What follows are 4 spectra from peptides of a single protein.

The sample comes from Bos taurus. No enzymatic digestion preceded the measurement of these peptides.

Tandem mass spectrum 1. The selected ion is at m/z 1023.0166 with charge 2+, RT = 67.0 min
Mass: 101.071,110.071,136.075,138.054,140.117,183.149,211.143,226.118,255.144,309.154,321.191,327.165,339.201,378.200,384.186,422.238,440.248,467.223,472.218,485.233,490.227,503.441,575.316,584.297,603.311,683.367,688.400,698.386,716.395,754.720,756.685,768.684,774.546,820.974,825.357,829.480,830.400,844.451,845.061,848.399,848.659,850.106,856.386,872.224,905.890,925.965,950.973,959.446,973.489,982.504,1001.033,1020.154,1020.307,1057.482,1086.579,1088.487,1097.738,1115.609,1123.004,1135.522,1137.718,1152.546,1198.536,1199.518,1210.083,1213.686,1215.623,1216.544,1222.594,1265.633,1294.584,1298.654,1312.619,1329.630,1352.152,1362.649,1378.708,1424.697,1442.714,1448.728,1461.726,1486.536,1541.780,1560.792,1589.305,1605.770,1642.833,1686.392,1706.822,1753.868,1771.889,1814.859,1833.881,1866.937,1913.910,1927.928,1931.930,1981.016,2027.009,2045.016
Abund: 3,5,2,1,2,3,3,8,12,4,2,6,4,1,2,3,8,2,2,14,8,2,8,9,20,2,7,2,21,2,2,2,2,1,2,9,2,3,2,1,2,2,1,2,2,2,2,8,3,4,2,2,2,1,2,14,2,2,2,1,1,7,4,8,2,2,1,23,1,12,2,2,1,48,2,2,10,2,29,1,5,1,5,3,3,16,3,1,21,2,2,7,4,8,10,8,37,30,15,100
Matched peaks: y2 (255.14), y3 (384.19), y4 (485.23), y5 (584.30), y6 (683.37), y7 (830.40), y8 (959.45), y9 (1088.49), y10 (1216.54), y11 (1329.63), y12 (1442.71), y13 (1605.77), y14 (1706.82), y16 (1931.93), b2 (211.14), b3 (339.20), b4 (440.25), b5 (603.31), b6 (716.40), b7 (829.48), b9 (1086.58), b10 (1215.62), b11 (1362.65), b12 (1461.73), b13 (1560.79), b16 (1927.93), y4-H2O (467.22), y10-CH4SO (1152.55), y10-H2O (1198.54), y10-NH3 (1199.52), y11-CH4SO (1265.63), y12-CH4SO (1378.71), y12-H2O (1424.70), y13-CH4SO (1541.78), y14-CH4SO (1642.83), y16-H2O (1913.91), b3-H2O (321.19), b4-H2O (422.24), b6-H2O (698.39), b11-CH4SO (1298.65), a2 (183.15), a5 (575.32), a6 (688.40), precursor (2045.02), PQ internal (226.12), PQT-H2O internal (309.15), PQT internal (327.17), TYI internal (378.20), PQTY internal (490.23), immonium Q (101.07), immonium H (110.07), immonium Y (136.08)
Assignment: LPQTYIIQEEM[Oxidation]VVTEHV, firm, 99%

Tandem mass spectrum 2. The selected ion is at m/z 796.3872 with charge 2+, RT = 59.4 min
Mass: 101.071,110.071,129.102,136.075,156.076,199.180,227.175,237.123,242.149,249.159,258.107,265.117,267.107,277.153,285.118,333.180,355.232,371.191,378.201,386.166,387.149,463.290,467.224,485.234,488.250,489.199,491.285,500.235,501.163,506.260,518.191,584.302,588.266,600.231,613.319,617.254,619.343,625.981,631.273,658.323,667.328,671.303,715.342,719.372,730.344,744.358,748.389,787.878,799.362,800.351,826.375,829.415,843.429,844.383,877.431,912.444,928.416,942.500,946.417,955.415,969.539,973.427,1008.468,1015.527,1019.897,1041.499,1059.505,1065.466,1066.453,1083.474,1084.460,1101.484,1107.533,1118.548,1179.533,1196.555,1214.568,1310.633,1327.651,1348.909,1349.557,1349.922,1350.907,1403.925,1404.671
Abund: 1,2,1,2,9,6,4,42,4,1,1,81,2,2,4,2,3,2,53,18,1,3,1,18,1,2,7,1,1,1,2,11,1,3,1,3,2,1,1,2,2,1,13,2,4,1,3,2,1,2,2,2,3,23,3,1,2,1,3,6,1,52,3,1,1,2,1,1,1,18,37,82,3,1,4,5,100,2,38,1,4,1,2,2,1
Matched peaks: y1 (156.08), y2 (285.12), y3 (386.17), y4 (485.23), y5 (584.30), y6 (715.34), y7 (844.38), y8 (973.43), y9 (1101.48), y10 (1214.57), y11 (1327.65), b2 (265.12), b3 (378.20), b4 (491.29), b5 (619.34), b6 (748.39), b7 (877.43), b8 (1008.47), b9 (1107.53), y2-H2O (267.11), y4-H2O (467.22), y7-H2O (826.38), y8-H2O (955.42), y9-H2O (1083.47), y9-NH3 (1084.46), y10-H2O (1196.56), y11-NH3 (1310.63), a2 (237.12), a4 (463.29), precursor-NH3++ (787.88), II-CO internal (199.18), II internal (227.18), IQ internal (242.15), YI-CO internal (249.16), QE internal (258.11), YI internal (277.15), IIQ internal (355.23), IQE internal (371.19), QEE internal (387.15), EEMV internal (489.20), IQEE internal (500.24), QEEM internal (518.19), immonium Q (101.07), immonium H (110.07), immonium Y (136.08)
Assignment: TYIIQEEMVVTEH, firm, 99%

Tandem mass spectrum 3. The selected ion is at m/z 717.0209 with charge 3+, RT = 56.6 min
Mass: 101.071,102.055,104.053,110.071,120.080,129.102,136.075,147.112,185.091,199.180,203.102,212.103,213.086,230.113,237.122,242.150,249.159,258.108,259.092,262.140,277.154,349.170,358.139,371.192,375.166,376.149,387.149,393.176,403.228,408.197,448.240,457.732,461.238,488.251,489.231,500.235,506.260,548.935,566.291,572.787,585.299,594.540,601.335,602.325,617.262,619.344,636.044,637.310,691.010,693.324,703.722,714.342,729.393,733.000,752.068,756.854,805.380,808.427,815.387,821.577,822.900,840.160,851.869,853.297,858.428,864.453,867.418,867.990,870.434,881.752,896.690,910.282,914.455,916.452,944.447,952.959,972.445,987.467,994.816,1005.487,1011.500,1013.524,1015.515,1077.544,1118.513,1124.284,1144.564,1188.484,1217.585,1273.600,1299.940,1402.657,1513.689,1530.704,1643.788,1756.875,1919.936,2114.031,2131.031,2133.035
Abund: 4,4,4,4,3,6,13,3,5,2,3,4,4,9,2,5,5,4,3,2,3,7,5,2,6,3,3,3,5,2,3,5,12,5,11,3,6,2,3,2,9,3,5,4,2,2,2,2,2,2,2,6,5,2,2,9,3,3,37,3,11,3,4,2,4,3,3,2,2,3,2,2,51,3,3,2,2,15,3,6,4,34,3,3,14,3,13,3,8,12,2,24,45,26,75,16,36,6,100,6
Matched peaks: y1 (147.11), y2 (262.14), y3 (349.17), y4 (448.24), y5 (585.30), y6 (714.34), y7 (815.39), y7++ (408.20), y8 (914.46), y8++ (457.73), y9 (1013.52), y10 (1144.56), y10++ (572.79), y11 (1273.60), y11++ (637.31), y12 (1402.66), y13 (1530.70), y14 (1643.79), y15 (1756.88), y16 (1919.94), b2 (230.11), b3 (393.18), b4 (506.26), b5 (619.34), b8 (1005.49), y1-H2O (129.10), y13-NH3 (1513.69), y13-H2O++ (756.85), y15-NH3++ (870.43), b2-H2O (212.10), b2-NH3 (213.09), b3-H2O (375.17), b3-NH3 (376.15), b4-H2O (488.25), b4-NH3 (489.23), b5-H2O (601.34), b6-H2O (729.39), b7-H2O (858.43), b8-H2O (987.47), b9-H2O (1118.51), b10-H2O (1217.59), a1 (101.07), IQ internal (242.15), YI-CO internal (249.16), QE internal (258.11), EE internal (259.09), YI internal (277.15), IQE internal (371.19), QEE internal (387.15), IQEE internal (500.24), immonium E (102.06), immonium M (104.05), immonium H (110.07), immonium Y (136.08)
Assignment: QTYIIQEEMVVTEHVSDK, firm, 99%

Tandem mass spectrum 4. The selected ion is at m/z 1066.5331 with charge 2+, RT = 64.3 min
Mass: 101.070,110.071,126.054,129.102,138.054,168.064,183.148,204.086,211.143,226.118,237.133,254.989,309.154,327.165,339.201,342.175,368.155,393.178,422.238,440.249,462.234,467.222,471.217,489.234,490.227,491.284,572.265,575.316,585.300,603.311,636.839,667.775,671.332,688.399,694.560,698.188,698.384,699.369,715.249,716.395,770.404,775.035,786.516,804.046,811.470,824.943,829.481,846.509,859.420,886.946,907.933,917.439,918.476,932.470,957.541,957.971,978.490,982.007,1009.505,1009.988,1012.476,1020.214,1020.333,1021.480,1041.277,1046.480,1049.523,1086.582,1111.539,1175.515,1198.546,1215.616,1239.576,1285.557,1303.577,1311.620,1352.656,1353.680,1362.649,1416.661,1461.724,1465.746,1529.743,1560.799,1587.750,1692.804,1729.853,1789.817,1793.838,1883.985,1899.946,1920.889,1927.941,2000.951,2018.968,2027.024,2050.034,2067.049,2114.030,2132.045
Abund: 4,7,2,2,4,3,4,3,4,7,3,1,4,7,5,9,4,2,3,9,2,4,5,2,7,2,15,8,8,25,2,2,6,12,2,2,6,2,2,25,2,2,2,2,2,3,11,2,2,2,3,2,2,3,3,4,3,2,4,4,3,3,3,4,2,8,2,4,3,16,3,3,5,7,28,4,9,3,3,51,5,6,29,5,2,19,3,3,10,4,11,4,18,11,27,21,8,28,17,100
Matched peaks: y3 (342.18), y4 (471.22), y5 (572.27), y6 (671.33), y7 (770.40), y8 (917.44), y9 (1046.48), y10 (1175.52), y11 (1303.58), y12 (1416.66), y13 (1529.74), y14 (1692.80), y15 (1793.84), y17 (2018.97), y17++ (1009.99), b2 (211.14), b3 (339.20), b4 (440.25), b5 (603.31), b6 (716.40), b7 (829.48), b8 (957.54), b9 (1086.58), b10 (1215.62), b11 (1362.65), b12 (1461.72), b13 (1560.80), b16 (1927.94), b17 (2027.02), y11-CH4SO (1239.58), y11-H2O (1285.56), y12-CH4SO (1352.66), y13-CH4SO (1465.75), y15-CH4SO (1729.85), y17-H2O (2000.95), b4-H2O (422.24), b5-H2O (585.30), b6-H2O (698.38), b6-NH3 (699.37), b7-H2O (811.47), a2 (183.15), a5 (575.32), a6 (688.40), a16 (1899.95), precursor (2132.05), PQ internal (226.12), HV internal (237.13), PQT-H2O internal (309.15), PQT internal (327.17), TEH internal (368.16), QTY internal (393.18), VTEH internal (467.22), PQTY internal (490.23), TYII internal (491.28), immonium Q (101.07), immonium H (110.07)
Assignment: LPQTYIIQEEM[Oxidation]VVTEHVS, firm, 99%

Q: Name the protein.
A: Integral membrane protein 2C (ITM2C, A2VDN0).

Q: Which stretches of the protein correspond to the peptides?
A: LPQTYIIQEEMVVTEHV (196-212), LPQTYIIQEEMVVTEHVS (196-213), QTYIIQEEMVVTEHVSDK (198-215), TYIIQEEMVVTEH (199-211).

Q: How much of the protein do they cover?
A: 7% coverage, from 20 of 271 residues.